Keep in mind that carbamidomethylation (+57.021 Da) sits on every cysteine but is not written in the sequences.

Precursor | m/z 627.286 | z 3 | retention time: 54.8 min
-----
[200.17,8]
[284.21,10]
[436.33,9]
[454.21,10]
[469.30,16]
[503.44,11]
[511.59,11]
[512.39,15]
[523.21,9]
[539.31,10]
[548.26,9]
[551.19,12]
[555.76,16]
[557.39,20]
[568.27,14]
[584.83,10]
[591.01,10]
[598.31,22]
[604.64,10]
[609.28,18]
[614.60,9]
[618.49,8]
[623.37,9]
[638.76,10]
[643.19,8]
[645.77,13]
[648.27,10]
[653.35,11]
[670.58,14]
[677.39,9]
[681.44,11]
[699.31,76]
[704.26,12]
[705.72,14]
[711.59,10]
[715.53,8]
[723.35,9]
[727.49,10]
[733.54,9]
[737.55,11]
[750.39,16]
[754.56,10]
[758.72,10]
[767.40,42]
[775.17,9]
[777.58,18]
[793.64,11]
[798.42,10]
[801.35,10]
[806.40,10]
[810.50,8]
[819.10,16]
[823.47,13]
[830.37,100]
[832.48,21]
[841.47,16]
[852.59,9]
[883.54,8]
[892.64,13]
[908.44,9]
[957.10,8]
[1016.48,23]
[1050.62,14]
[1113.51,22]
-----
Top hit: AKPSGPDNPWMTEYMR
Estimated confidence: 0.99
Modifications: none | Explained intensity: 38% | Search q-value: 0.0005 | From protein: Centriole, cilia and spindle-associated protein (CCSAP, A0A6J0T0T2) | Taxon: Pogona vitticeps | Stretches of unproven order: A1-K2, P3-D7, Y14-R16
Peaks accounted for:
ion	m/z
b2	200.17
y3	469.30
y8(2+)	557.39
y4	598.31
y9(2+)	614.60
b7	653.35
y5	699.31
b8	767.40
y6	830.37
y7	1016.48
b10	1050.62
y8	1113.51

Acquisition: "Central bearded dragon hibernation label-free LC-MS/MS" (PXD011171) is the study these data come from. Species of origin: Pogona vitticeps. Protease for the digest: trypsin. Instrument for these spectra: Orbitrap Fusion Lumos. Fragment masses are of low resolution, good to about 0.5 m/z.